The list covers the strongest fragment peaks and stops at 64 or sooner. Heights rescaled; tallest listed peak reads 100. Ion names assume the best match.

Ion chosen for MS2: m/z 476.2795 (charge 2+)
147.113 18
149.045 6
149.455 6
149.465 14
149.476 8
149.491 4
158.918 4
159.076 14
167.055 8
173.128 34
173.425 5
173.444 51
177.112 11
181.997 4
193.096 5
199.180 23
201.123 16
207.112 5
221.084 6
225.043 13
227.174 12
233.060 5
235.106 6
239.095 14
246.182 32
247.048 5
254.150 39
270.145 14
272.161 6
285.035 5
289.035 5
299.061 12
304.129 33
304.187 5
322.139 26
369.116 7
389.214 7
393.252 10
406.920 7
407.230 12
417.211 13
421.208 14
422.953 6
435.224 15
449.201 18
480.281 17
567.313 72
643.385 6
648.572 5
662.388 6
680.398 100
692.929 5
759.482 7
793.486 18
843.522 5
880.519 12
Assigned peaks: 147.113 = y1; 246.182 = y2; 393.252 = y3; 480.281 = y4; 567.313 = y5; 680.398 = y6; 793.486 = y7; 880.519 = y8; 159.076 = b2; 272.161 = b3; 662.388 = y6-H2O; 254.150 = b3-H2O; 173.128 = internal-SI-CO; 199.180 = internal-IL-CO; 201.123 = internal-SI; 207.112 = internal-SF-CO; 227.174 = internal-IL; 235.106 = internal-SF; 304.129 = internal-SSF-H2O; 322.139 = internal-SSF; 421.208 = internal-SSFV; 435.224 = internal-LSSF
Putative peptide: ASILSSFVK
Confidence in the match: 0.99
PTMs: none | Molecular formula: C44H74N10O13 | Calculated monoisotopic mass: 950.5437 Da | Bond coverage: 8 of 8 | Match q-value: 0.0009

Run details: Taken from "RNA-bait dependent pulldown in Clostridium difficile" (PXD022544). The sample material stems from Clostridioides difficile 630. Experimental condition: strain: 630; material: cell lysate; extract: RNA-bait pull-down eluate (streptavidin beads). The proteins had been digested by trypsin. Measured on Orbitrap Fusion (HCD).